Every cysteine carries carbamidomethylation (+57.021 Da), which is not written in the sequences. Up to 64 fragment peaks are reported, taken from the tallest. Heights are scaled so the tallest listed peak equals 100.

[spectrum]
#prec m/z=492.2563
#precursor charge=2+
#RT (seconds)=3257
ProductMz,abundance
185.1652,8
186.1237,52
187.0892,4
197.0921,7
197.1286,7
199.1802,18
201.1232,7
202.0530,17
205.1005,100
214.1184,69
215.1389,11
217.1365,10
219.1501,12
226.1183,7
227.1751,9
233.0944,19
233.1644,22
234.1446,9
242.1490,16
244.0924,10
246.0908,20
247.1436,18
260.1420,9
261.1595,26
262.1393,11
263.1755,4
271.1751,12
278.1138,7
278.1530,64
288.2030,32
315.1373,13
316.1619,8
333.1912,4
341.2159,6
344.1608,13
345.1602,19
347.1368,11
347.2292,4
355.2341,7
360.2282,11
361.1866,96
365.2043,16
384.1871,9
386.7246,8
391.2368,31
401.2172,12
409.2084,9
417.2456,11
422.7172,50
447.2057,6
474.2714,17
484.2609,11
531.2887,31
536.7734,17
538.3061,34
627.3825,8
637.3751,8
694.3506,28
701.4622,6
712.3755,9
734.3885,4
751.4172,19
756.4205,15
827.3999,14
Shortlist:
* TMNVFLMK (near certain, 99%)
Molecular formula: C44H74N10O11S2
Monoisotopic mass: 982.4980 Da
Precursor mass error: +0.1 ppm
Matched intensity: 37%
Cleavages seen: 5 of 7
Taxon: Leishmania mexicana
Precursor neutral mass: 982.498 Da
Residues whose order the peaks leave open: T1-M2, M7-K8
Peak identities: 278.1530: y2 | 391.2368: y3 | 538.3061: y4 | 637.3751: y5 | 751.4172: y6 | 233.0944: b2 | 347.1368: b3 | 260.1420: y2-H2O | 734.3885: y6-NH3 | 205.1005: a2 | 345.1602: MNV internal | 360.2282: VFL internal | 361.1866: NVF internal | 474.2714: NVFL internal

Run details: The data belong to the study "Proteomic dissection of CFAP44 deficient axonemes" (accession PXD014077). Sample source (organism): Leishmania mexicana MHOM/GT/2001/U1103. Recorded for this sample: strain: MHOM/GT/2001/U1103 Cas9 T7; material: flagellar skeletons (axonemes) of promastigotes; genotype: parental (Cas9 T7); extract: detergent- and salt-insoluble flagellar skeleton fraction. Protease used: trypsin. Fragmentation: HCD; instrument: Q Exactive.